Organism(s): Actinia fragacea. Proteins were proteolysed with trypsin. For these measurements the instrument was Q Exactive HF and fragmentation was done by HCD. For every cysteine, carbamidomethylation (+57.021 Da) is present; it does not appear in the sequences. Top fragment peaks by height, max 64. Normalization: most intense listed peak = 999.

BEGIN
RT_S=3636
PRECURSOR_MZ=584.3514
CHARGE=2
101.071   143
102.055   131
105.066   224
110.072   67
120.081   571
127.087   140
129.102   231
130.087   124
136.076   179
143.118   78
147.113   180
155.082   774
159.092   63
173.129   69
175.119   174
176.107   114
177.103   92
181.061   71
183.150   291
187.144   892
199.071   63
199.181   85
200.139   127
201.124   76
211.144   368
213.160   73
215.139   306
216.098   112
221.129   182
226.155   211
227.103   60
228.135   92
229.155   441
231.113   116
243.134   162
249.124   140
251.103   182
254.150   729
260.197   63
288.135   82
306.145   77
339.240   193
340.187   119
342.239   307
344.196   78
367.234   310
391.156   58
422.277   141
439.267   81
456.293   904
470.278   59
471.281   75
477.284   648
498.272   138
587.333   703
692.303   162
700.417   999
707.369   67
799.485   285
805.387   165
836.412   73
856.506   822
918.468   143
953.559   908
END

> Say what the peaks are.
y1 at 175.119, y4 at 456.293, y5 at 587.333, y6 at 700.417, y7 at 799.485, y8 at 856.506, y9 at 953.559, y9(2+) at 477.284, b2 at 215.139, y4-NH3 at 439.267, a2 at 187.144, int PG-CO at 127.087, int PG at 155.082, int IP-CO at 183.150, int IP at 211.144, int VL at 213.160, int PGV at 254.150, int IPGV at 367.234, int PGVLM at 498.272

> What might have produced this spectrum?
TIPGVLMPLAR
P(correct): 99%

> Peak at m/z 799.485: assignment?
The ion at m/z 799.485 is y7, corresponding to the last 7 residues (VLMPLAR), charge 1+.

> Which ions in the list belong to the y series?
y1, y4, y5, y6, y7, y8 and y9.

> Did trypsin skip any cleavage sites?
There are none.

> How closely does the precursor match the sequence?
Theory gives m/z 584.3496; the error is then +3.2 ppm.